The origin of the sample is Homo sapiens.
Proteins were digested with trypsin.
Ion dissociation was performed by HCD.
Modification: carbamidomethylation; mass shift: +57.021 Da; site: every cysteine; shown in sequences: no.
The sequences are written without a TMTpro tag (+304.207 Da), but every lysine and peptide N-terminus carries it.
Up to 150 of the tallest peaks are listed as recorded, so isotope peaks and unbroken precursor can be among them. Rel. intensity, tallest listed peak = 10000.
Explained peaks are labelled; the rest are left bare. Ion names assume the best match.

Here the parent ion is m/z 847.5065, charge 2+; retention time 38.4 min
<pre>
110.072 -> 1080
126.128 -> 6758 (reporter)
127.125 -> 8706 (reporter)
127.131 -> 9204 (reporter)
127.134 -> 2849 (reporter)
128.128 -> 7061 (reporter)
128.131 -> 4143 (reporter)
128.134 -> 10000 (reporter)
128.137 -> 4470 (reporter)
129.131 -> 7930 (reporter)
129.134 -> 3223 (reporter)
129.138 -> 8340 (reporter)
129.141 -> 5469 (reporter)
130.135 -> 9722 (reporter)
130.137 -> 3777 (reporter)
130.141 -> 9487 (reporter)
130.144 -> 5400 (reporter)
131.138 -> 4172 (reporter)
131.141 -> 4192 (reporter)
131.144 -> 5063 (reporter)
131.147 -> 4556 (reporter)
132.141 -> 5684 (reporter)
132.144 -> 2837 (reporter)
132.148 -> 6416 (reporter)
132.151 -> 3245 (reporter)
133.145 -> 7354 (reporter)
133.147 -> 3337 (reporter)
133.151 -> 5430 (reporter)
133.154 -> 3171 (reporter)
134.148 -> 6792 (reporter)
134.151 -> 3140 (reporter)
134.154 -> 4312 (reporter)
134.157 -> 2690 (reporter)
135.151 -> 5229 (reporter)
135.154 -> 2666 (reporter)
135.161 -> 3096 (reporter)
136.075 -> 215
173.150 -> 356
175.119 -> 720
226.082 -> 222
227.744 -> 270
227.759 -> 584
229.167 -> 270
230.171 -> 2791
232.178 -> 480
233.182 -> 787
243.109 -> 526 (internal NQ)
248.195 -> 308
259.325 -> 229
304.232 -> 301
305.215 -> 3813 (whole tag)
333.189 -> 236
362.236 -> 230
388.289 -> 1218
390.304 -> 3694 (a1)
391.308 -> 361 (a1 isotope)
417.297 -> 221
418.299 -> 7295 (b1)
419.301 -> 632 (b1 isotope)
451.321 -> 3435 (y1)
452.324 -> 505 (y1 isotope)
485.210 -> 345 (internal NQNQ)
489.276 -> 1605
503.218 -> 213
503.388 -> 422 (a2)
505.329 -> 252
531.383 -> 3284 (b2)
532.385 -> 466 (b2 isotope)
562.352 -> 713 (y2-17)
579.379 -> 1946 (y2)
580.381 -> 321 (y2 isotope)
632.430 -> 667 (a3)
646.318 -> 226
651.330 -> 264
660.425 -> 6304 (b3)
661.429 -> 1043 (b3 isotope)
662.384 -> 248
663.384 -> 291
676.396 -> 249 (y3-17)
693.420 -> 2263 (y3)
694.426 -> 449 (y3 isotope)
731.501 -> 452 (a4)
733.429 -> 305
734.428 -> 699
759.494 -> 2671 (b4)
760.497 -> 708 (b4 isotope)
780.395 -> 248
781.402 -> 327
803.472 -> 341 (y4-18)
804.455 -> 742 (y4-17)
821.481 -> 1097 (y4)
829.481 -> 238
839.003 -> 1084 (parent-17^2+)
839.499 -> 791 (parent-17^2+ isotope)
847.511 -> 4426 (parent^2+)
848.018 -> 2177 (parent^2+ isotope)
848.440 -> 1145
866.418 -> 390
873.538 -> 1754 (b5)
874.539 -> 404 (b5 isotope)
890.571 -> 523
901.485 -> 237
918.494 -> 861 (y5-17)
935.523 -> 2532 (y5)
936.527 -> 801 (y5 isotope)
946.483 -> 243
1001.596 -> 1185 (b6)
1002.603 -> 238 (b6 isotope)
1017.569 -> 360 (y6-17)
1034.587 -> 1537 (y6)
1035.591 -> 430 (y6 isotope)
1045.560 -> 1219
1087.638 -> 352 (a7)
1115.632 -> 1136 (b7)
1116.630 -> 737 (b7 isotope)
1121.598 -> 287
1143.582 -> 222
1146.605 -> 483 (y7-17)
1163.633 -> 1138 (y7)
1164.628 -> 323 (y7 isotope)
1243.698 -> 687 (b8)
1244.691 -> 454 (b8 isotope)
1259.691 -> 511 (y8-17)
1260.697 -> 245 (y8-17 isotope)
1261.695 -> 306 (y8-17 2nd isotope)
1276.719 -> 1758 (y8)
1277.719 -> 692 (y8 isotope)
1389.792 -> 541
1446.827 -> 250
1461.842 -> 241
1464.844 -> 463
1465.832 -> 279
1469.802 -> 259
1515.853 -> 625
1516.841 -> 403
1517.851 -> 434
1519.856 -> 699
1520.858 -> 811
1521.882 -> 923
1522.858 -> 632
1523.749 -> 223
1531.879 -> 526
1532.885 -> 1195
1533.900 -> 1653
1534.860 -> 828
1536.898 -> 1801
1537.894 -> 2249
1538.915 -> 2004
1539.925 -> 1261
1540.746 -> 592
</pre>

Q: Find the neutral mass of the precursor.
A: 1692.998 Da = 2 × (m/z − 1.00728).

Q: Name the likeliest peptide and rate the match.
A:
- IIEVNQNQK (prob. 99%)

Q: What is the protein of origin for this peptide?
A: Transcription intermediary factor 1-alpha (TRIM24, O15164), residues 295 to 303.

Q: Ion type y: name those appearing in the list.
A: y1, y2, y3, y4, y5, y6, y7 and y8.

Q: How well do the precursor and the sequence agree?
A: The error is -2.1 ppm, given a calculated m/z of 847.5083.